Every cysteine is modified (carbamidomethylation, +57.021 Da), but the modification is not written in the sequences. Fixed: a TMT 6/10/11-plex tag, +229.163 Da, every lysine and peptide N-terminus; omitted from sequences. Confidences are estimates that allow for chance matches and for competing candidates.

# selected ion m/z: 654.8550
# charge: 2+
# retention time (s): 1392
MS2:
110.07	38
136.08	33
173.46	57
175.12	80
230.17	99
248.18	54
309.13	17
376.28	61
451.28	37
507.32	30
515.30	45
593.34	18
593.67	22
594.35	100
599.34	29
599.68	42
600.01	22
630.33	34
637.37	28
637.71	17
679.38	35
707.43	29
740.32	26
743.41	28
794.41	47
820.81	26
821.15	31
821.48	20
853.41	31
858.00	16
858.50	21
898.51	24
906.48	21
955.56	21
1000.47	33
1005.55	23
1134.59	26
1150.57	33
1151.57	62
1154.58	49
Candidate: ELQELYER, probability 85%
Modified residues: only the fixed ones | Matched intensity: 18% | Backbone bonds with an ion: 2 of 7 | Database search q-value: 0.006 | Protein: Serine/threonine-protein kinase WNK3 (WNK3, Q9BYP7) | Protein positions: 1558-1565 | Organism: Homo sapiens | Precursor neutral mass: 1307.695 Da | Residues whose order the peaks leave open: E1-Y6
Peak assignments:
m/z 175.12: y1+
m/z 1005.55: b6+
m/z 1134.59: b7+
m/z 136.08: imm. Y
m/z 230.17: intact tag

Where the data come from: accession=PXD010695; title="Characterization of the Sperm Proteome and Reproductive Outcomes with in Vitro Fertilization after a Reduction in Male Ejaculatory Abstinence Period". This one is from Homo sapiens. The sample: material: sperm from semen; clinical group: normal. Digestion protease: trypsin. Fragmentation: HCD; instrument: Orbitrap Fusion.